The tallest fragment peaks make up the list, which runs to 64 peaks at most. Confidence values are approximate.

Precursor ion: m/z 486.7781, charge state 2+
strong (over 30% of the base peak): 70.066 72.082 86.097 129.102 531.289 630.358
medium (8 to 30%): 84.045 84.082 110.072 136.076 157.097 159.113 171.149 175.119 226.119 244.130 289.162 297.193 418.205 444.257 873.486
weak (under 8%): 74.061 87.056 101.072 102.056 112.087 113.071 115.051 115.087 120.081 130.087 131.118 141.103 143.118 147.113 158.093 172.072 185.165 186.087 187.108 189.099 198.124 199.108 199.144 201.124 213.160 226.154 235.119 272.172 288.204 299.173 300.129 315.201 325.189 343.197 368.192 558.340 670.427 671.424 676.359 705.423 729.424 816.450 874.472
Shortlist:
1. VGSVVLEGGR	near certain
PTMs: none | Chemical formula: C41H73N13O14 | Monoisotopic mass: 971.5400 Da | Precursor mass error: +1.7 ppm | Explained intensity: 68% | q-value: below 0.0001 | Measured neutral mass: 971.542 Da | Stretches of unproven order: none
Peak identities:
immonium V: 72.082
immonium E-H2O: 84.045
immonium L/I: 86.097
immonium E: 102.056
immonium R-NH3: 112.087
a2: 129.102
b2: 157.097
y1-NH3: 158.093
int. SV-CO: 159.113
int. VV-CO: 171.149
y1: 175.119
int. VL-CO: 185.165
int. SV: 187.108
int. VV: 199.144
int. VL: 213.160
b3-H2O: 226.119
b3: 244.130
y3: 289.162
a4: 315.201
b4-H2O: 325.189
b4: 343.197
y4: 418.205
y5: 531.289
y6: 630.358
y7: 729.424
y9: 873.486
Another precursor seems to contribute: GGGQIIPTAR [z=2] - b2 115.051, b3 172.072, b4 300.129, y4 444.257, y6 670.427

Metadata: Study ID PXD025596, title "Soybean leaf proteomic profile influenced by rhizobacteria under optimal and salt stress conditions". Species: Glycine max. Conditions of this sample: material: leaf; setting: growth chamber, vermiculite; time: 28 days after planting. Proteins were proteolysed with trypsin. These spectra were measured on Q Exactive HF.